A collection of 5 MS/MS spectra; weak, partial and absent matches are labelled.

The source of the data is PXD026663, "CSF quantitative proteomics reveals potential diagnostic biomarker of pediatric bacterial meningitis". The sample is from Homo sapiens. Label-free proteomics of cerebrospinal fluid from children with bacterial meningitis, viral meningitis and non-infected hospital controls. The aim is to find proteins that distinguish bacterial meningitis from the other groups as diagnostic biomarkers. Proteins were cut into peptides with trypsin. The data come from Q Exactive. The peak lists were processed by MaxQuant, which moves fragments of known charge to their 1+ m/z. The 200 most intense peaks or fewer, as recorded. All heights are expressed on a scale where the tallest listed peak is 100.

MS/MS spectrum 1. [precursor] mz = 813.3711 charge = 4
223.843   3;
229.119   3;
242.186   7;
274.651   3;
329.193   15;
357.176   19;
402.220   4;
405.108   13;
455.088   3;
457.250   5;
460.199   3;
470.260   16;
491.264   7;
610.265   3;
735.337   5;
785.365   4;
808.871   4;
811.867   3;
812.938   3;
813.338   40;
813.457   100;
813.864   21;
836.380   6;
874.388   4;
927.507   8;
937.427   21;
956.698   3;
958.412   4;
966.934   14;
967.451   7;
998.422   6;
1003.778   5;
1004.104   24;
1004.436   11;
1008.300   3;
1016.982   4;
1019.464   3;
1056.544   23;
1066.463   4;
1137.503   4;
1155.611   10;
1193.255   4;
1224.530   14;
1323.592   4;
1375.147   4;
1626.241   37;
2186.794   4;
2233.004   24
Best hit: LKC(+57.02)DEWSVNSVGKIEC(+57.02)VSAETTEDC(+57.02)IAK and a sodium ion in place of a proton (+21.982 Da), position not fixed by the fragments
ID confidence: fairly confident
Marked peaks: 242.186 b2, 402.220 b3, 405.108 internal-C(+57.02)DE, 460.199 b7^2, 491.264 y4, 610.265 b10^2, 735.337 y6, 808.871 parent-H2O^4, 836.380 y7, 874.388 y15^2, 937.427 y8, 958.412 y17-NH3^2, 966.934 y17^2, 1003.778 y26^3, 1066.463 y9, 1137.503 y10, 1224.530 y11, 1323.592 y12, 2233.004 y20

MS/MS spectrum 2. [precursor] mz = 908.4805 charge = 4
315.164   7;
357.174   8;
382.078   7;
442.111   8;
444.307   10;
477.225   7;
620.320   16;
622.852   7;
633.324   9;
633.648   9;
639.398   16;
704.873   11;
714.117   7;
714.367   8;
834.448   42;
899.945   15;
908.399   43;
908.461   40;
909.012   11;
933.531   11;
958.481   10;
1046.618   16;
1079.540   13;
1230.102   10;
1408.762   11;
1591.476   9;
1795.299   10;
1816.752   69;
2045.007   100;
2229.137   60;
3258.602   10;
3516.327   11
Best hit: (+57.02)-SGNTFRPEVHLLPPPSEELALNELVTLTC(+57.02)LAR
ID confidence: doubtful
Other possibilities: SGNTFRPEVH(+57.02)LLPPPSEELALNELVTLTC(+57.02)LAR, doubtful; SGNTFRPE(+57.02)VHLLPPPSEELALNELVTLTC(+57.02)LAR, doubtful
Marked peaks (best match): 620.320 y5, 704.873 b12^2, 834.448 y7, 933.531 y8, 958.481 b17^2, 1046.618 y9, 1079.540 b19^2, 1408.762 b12, 2045.007 b18, 2229.137 b20

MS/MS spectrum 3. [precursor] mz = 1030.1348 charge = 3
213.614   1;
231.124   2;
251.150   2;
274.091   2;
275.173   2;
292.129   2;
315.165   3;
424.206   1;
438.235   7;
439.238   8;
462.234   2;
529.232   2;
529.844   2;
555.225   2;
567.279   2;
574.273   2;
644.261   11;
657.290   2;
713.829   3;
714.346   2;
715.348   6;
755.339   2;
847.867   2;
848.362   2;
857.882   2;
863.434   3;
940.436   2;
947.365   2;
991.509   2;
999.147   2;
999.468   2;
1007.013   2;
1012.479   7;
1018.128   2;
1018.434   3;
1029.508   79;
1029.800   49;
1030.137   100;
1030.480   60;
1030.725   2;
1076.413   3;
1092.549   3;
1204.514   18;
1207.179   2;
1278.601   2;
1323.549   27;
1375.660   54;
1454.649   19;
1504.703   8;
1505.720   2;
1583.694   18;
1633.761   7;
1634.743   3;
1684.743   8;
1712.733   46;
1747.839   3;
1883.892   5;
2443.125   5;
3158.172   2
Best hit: GERGEDSSEEKHLEEPGETQNAFLNER isolated at M+1
ID confidence: fairly confident
Matched intensity: 73%
Marked peaks: 251.150 internal-HL, 529.232 b5, 644.261 b6, 847.867 b15-H2O^2, 848.362 b15-H2O^2 M+1, 863.434 y7, 947.365 b9, 991.509 y8, 1029.800 parent^3, 1030.137 parent^3 M+1, 1030.480 parent^3 M+2, 1076.413 b10, 1092.549 y9, 1204.514 b11, 1278.601 y11, 1323.549 b12-H2O, 1375.660 y12, 1454.649 b13, 1504.703 y13, 1583.694 b14, 1633.761 y14, 1684.743 a15, 1712.733 b15, 1883.892 y16

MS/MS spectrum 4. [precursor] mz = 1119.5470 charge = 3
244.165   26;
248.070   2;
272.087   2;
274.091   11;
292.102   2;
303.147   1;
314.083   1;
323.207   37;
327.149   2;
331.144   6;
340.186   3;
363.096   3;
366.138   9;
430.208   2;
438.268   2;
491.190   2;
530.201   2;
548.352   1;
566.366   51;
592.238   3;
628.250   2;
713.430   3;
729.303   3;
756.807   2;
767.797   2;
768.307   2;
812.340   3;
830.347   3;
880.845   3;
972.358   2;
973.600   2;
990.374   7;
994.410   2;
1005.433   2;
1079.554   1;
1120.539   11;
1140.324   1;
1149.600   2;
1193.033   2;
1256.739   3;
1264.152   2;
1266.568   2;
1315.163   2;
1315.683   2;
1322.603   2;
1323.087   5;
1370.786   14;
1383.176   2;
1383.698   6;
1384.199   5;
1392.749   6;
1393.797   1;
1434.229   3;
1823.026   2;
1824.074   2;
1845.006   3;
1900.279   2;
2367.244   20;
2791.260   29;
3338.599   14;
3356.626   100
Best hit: SC(+57.02)DKTHTC(+57.02)PPC(+57.02)PAPELLGGPSVFLFPPKPK and a sodium ion in place of a proton (+21.982 Da), position not fixed by the fragments
ID confidence: fairly confident
Marked peaks: 244.165 y2, 248.070 b2, 323.207 internal-PPK, 363.096 b3, 491.190 b4, 566.366 y5, 592.238 b5, 713.430 y6, 729.303 b6, 756.807 b13^2, 812.340 b7-H2O, 830.347 b7, 880.845 b15^2, 972.358 b8-H2O, 973.600 y8, 990.374 b8, 1256.739 y11, 1264.152 y23^2, 1322.603 b24^2, 1370.786 y13, 1383.176 y25^2, 1845.006 y17, 2367.244 y22, 2791.260 b25, 3356.626 parent

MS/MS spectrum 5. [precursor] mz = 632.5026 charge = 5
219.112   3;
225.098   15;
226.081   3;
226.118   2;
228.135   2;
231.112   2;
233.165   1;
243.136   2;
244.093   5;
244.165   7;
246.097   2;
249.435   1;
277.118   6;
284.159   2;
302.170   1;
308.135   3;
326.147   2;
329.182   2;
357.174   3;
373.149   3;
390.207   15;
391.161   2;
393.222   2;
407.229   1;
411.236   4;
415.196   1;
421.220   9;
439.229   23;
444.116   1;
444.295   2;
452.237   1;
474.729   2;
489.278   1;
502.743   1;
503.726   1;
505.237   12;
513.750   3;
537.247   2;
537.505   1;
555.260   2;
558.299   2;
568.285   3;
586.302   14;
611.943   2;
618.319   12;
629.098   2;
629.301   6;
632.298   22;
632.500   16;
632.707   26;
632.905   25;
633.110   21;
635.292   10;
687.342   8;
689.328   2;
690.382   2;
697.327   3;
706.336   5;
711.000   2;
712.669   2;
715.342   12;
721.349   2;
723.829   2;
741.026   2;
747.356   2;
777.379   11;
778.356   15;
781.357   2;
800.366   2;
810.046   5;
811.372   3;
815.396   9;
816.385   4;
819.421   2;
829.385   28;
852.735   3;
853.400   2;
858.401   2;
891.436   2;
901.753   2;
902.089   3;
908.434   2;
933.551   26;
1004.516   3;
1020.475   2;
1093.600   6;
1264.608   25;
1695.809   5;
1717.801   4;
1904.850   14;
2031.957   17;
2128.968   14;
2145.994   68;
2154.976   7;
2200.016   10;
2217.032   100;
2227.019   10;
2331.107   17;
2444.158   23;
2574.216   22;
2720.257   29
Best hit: HSTIFENLANKADRDQYELLC(+57.02)LDNTR + a sodium ion in place of a proton (+21.982 Da) (site open)
ID confidence: fairly confident
Marked peaks: 225.098 b2, 226.081 internal-EN-H2O, 228.135 internal-NL, 244.093 internal-EN, 277.118 internal-FE, 284.159 internal-STI-H2O, 302.170 internal-STI, 308.135 b3-H2O, 326.147 b3, 357.174 internal-ENL, 373.149 internal-FEN-H2O, 390.207 y3, 391.161 internal-FEN, 411.236 a4, 415.196 b7^2, 421.220 b4-H2O, 439.229 b4, 505.237 y4, 568.285 b5-H2O, 586.302 b5, 618.319 y5, 629.098 parent-NH3^5, 629.301 parent-NH3^5 M+1, 635.292 y15^3, 687.342 a6, 697.327 b6-H2O, 715.342 b6, 721.349 b13^2, 723.829 y11^2, 777.379 y19^3, 778.356 y6, 781.357 y12^2, 811.372 b7-H2O, 815.396 y20^3, 829.385 b7, 858.401 y21^3, 891.436 y7, 1004.516 y8, 1695.809 b15-NH3, 1717.801 y13, 2031.957 y16, 2128.968 y17-NH3, 2145.994 y17, 2154.976 b18, 2200.016 y18-NH3, 2217.032 y18, 2444.158 y20, 2720.257 y22